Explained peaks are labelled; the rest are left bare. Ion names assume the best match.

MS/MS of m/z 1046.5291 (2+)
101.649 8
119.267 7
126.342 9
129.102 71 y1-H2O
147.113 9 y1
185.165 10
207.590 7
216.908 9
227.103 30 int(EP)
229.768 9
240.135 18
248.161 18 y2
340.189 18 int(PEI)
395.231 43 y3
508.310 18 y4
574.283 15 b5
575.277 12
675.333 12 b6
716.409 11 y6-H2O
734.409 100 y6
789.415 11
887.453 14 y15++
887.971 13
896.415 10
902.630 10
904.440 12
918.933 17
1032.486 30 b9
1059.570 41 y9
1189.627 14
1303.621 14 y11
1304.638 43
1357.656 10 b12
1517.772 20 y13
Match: TSEKQTLDEPEVPEIFTK with an M+1 precursor
Estimated confidence: 90%
PTMs: none
Calculated monoisotopic mass: 2090.0419 Da

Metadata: Sample source (organism): Homo sapiens. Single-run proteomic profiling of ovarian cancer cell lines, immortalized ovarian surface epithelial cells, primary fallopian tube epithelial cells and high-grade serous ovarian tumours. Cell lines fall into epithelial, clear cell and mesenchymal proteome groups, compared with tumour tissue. Conditions of this sample: material: cell line; strain: PEO1. Digestion enzyme: trypsin. The peptide ions were fragmented by HCD.